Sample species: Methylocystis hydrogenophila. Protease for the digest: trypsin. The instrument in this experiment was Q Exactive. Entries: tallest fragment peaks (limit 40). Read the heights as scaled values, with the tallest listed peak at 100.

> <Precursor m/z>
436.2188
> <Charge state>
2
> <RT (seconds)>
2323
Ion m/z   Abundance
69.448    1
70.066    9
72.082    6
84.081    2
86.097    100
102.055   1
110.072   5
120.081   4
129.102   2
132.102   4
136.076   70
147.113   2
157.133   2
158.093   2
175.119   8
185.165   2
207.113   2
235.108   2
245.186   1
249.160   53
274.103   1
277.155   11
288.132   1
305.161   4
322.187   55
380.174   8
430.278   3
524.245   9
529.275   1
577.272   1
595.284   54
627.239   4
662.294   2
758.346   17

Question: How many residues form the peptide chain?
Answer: It contains 7 residues.

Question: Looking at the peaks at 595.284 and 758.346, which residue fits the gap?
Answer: The two peaks differ by 163.062; this matches tyrosine (Y), residue mass 163.063.

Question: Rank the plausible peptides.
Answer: LYASDFR (99%)

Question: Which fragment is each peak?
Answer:
immonium L/I: 86.097
immonium F: 120.081
immonium Y: 136.076
y1-NH3: 158.093
y1: 175.119
internal YA-CO: 207.113
internal YA: 235.108
a2: 249.160
internal ASD: 274.103
b2: 277.155
y2-NH3: 305.161
y2: 322.187
y4: 524.245
y5-H2O: 577.272
y5: 595.284
y6: 758.346